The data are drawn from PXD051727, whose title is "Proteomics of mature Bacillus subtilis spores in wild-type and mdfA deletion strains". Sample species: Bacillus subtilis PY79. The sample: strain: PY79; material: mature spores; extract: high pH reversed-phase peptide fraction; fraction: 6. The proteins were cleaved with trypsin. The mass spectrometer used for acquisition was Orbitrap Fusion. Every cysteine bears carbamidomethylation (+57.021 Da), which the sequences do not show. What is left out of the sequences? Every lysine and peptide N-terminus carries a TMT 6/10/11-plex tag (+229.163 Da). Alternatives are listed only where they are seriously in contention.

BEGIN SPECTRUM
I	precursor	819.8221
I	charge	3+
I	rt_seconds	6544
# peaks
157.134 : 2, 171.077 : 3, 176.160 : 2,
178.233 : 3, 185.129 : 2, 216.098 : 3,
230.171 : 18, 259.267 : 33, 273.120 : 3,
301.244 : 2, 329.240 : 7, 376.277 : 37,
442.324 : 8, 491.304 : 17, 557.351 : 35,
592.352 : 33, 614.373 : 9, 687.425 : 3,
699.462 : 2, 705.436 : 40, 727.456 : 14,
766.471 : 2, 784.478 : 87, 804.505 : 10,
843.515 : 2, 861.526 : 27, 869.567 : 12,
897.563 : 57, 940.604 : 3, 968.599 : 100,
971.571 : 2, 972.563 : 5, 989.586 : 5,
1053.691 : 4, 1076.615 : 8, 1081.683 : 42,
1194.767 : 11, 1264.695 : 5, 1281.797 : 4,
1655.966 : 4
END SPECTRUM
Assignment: VLNGLGIAIISTSQGVLTDK 0.90
Modifications: only the fixed ones
Elemental formula: C104[13C]8H195N25[15N]2O33
Calculated monoisotopic mass: 2456.4620 Da
Error: -7.1 ppm
Backbone bonds with an ion: 11 of 19
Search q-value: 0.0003
From protein: Small ribosomal subunit protein uS8 (rpsH, P12879)
Protein positions: 97-116
Protein's organism: Bacillus subtilis
Assigned peaks: [(230.171, "cleaved tag"), (273.120, "int. SQG"), (301.244, "a1+"), (329.240, "b1+"), (376.277, "y1+"), (442.324, "b2+"), (491.304, "y2+"), (592.352, "y3+"), (687.425, "y4-H2O+"), (705.436, "y4+"), (766.471, "b6-NH3+"), (804.505, "y5+"), (843.515, "y6-H2O+"), (861.526, "y6+"), (971.571, "y7-H2O+"), (972.563, "y7-NH3+"), (989.586, "y7+"), (1076.615, "y8+"), (1264.695, "y10+")]